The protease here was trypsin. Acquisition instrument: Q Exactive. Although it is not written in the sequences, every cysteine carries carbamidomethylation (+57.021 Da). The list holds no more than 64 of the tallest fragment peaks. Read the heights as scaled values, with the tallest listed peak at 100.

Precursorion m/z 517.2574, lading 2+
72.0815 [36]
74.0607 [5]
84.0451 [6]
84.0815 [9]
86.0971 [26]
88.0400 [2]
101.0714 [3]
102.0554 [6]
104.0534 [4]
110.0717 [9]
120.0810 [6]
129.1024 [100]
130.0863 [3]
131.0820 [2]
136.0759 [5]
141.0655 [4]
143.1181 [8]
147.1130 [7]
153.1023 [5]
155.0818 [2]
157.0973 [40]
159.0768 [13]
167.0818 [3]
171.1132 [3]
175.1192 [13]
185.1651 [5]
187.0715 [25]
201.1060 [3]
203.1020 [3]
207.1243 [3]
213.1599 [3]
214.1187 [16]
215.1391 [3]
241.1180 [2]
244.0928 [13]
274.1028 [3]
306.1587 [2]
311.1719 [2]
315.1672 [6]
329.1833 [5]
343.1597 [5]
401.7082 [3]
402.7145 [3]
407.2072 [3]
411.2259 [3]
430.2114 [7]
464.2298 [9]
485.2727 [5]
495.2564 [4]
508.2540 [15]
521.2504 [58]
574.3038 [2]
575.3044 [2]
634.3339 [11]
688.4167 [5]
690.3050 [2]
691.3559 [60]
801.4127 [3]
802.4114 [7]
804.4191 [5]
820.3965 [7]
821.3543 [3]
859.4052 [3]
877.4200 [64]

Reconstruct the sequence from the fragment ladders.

Precursor (2+) at m/z 517.2574: neutral mass 1032.500 Da.

y ions, from the C-terminus, starting at water plus a proton (19.018):
y1 175.1192: +156.1014 = R
y2 306.1587: +131.0395 = M
y3 407.2072: +101.0485 = T
y4 464.2298: +57.0226 = G
y5 521.2504: +57.0206 = G
y6 634.3339: +113.0835 = L/I
y7 691.3559: +57.0220 = G
y8 820.3965: +129.0406 = E
y9 877.4200: +57.0235 = G
MH+ exceeds the last y ion by 156.09, corresponding to a gap consistent with R, or G + V

b series from the N-terminal end, starting value H+ (1.007):
b? 157.0973: +156.0900 = a gap consistent with R, or G + V
b? 214.1187: +57.0214 = G
b? 343.1597: +129.0410 = E
b? 859.4052: +516.2455 = a stretch of undetermined residues
From: last b ion; to: whole peptide (MH+ - H2O); difference: 156.09 = R

Combined: [gap 156.0900]GEGLGGTMR. These steps give only the mass of each gap. Read L as L or I.

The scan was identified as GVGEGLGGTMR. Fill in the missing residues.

GV accounts for the 156.0900 gap (calc. 156.090).
Total: 1032.502 Da calculated, 1032.500 Da from the precursor.

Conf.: 99%
Assignments: 175.1192 = y1, 306.1587 = y2, 407.2072 = y3, 464.2298 = y4, 521.2504 = y5, 634.3339 = y6, 691.3559 = y7, 820.3965 = y8, 877.4200 = y9, 157.0973 = b2, 214.1187 = b3, 343.1597 = b4, 859.4052 = b10, 430.2114 = y9-H2O++, 495.2564 = b6-H2O, 129.1024 = a2, 315.1672 = a4, 508.2540 = precursor-H2O++, 131.0820 = int(GT-CO), 141.0655 = int(GT-H2O), 143.1181 = int(GL-CO), 159.0768 = int(GT), 171.1132 = int(GL), 187.0715 = int(GE), 244.0928 = int(GEG), 329.1833 = int(LGGT), 72.0815 = imm(V), 74.0607 = imm(T), 84.0451 = imm(E-H2O), 86.0971 = imm(L/I), 102.0554 = imm(E), 104.0534 = imm(M)